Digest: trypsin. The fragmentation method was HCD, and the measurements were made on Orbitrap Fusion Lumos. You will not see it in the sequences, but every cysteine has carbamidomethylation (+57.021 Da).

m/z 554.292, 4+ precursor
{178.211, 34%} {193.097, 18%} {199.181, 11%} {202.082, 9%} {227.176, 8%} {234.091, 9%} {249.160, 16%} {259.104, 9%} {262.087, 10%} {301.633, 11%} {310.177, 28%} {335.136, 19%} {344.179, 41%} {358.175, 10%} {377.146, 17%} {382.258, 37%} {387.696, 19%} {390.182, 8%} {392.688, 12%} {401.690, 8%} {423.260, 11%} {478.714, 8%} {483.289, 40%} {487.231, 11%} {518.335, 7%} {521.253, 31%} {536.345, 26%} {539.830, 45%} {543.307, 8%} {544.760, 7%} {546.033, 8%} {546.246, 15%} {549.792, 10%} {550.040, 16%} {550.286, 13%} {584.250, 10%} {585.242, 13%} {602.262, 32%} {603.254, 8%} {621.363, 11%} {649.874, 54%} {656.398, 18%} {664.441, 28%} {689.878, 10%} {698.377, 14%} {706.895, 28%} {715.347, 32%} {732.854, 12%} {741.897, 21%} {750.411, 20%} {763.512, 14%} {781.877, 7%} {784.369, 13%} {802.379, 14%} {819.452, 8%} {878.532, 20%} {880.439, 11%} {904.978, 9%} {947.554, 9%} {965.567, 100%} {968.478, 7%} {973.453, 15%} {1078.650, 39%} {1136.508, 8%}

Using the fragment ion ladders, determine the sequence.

At charge 4+, a precursor m/z of 554.292 gives a neutral mass of 2213.139 Da.

We read the y series from the C-terminus, starting from water plus a proton (19.018):
y2 310.177: +291.159 = tentatively K + Y, order unknown
y3 423.260: +113.083 = L/I
y4 536.345: +113.085 = L/I
y5 664.441: +128.096 = K
y6 763.512: +99.071 = V
y7 878.532: +115.020 = D
y8 965.567: +87.035 = S
y9 1078.650: +113.083 = L/I
From the last y ion to the intact peptide (MH+): 1135.50 = a gap of unknown composition

b ladder (N-terminus first), start = proton (1.007):
b2 262.087: +261.080 = tentatively C(+57.02) + T, or M(+15.99) + N, order unknown
b3 390.182: +128.095 = K
b4 487.231: +97.049 = P
b5 602.262: +115.031 = D
b6 715.347: +113.085 = L/I
b7 802.379: +87.032 = S
b ion 1136.508: +334.129 = a gap of unknown composition

Reading, N- to C-terminus: (261.080 Da)KPDLS(334.129 Da)LSDVKLL(291.159 Da) (unresolved stretches are given as masses). Mass does not tell L from I, so L stands for either.

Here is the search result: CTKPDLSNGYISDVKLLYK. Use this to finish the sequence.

C[+57.0215]T weighs 261.078, for the gap of 261.080.
NGY weighs 334.128, for the gap of 334.129.
YK weighs 291.158, for the gap of 291.159.
Whole peptide: calculated 2213.140 Da, measured 2213.139.

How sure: 0.99
Ion assignments:
* 199.181 = int(LL-CO)
* 202.082 = int(SN)
* 227.176 = int(LL)
* 234.091 = a2
* 259.104 = int(SNG)
* 262.087 = b2
* 301.633 = b5++
* 310.177 = y2
* 335.136 = int(NGY)
* 358.175 = b6++
* 382.258 = y6++
* 390.182 = b3
* 392.688 = b7-H2O++
* 401.690 = b7++
* 423.260 = y3
* 478.714 = b9-NH3++
* 483.289 = y8++
* 487.231 = b4
* 518.335 = y4-H2O
* 536.345 = y4
* 539.830 = y9++
* 549.792 = precursor-H2O++++
* 550.040 = precursor-NH3++++
* 550.286 = precursor-NH3++++ M+1
* 584.250 = b5-H2O
* 602.262 = b5
* 621.363 = y10++
* 649.874 = y11++
* 664.441 = y5
* 698.377 = y12-NH3++
* 706.895 = y12++
* 715.347 = b6
* 741.897 = y13-NH3++
* 750.411 = y13++
* 763.512 = y6
* 784.369 = b7-H2O
* 802.379 = b7
* 878.532 = y7
* 947.554 = y8-H2O
* 965.567 = y8
* 1078.650 = y9
* 1136.508 = b10